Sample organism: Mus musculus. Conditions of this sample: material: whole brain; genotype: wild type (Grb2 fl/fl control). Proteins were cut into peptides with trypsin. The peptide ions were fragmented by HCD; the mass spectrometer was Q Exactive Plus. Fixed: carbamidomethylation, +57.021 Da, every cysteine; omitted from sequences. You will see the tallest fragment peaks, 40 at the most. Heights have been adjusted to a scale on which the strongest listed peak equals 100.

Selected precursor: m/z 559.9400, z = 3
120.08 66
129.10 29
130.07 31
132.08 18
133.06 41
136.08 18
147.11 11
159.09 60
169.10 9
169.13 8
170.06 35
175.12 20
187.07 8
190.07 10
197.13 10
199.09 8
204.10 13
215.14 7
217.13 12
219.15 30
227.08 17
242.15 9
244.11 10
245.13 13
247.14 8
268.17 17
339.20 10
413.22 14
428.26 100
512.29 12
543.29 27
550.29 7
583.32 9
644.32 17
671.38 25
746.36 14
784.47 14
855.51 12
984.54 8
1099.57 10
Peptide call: WGFGMDEALKDPVGR [0.99]
Modifications: none; Elemental formula: C75H112N20O22S; Calculated monoisotopic mass: 1676.7981 Da; Precursor mass error: +0.1 ppm; Cleavages seen: 11 of 14; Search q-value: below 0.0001; Protein match: Regulator of G-protein signaling 7 (Rgs7, O54829); Species: Mus musculus
Peak identities:
175.12 → y1 +R
428.26 → y4 +PVG
543.29 → y5 +D
671.38 → y6 +K
784.47 → y7 +L
855.51 → y8 +A
984.54 → y9 +E
1099.57 → y10 +D
550.29 → y10(2+)
644.32 → y12(2+) +GM
746.36 → y14(2+) +GF
244.11 → b2 +WG
169.13 → internal PV-28
197.13 → internal PV
120.08 → imm. F
159.09 → imm. W